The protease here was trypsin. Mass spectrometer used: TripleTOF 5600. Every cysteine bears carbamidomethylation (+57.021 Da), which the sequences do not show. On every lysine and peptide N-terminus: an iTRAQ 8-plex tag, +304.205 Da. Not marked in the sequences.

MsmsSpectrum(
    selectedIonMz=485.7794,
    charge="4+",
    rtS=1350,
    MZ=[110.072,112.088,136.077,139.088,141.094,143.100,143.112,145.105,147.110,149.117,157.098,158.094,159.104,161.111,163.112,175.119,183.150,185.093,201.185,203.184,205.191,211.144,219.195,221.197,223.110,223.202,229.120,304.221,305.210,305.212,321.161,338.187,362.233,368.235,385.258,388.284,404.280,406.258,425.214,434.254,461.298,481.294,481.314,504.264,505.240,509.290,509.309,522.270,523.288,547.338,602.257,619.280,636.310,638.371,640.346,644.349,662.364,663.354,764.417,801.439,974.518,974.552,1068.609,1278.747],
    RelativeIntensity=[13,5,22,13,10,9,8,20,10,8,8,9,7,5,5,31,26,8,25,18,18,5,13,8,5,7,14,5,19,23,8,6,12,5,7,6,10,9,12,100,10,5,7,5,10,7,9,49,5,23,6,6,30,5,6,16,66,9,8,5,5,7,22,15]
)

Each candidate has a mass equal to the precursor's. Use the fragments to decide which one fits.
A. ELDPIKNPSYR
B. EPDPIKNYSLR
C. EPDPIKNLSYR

The peptide is ELDPIKNPSYR (A). Totals of matched b and y ions: 10 for A, 2 for B and 4 for C.

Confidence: 99%
Marked peaks: {"112.09": "immonium R-NH3", "136.08": "immonium Y", "157.10": "internal PS-CO", "158.09": "y1-NH3", "175.12": "y1", "183.15": "internal PI-CO", "185.09": "internal PS", "211.14": "internal PI", "229.12": "internal LD", "305.21": "tag ion", "321.16": "y2-NH3", "338.19": "y2", "406.26": "a1", "425.21": "y3", "434.25": "b1", "505.24": "y4-NH3", "522.27": "y4", "547.34": "b2", "619.28": "y5-NH3", "636.31": "y5", "644.35": "b3-H2O", "662.36": "b3", "1068.61": "y6", "1278.75": "y8"}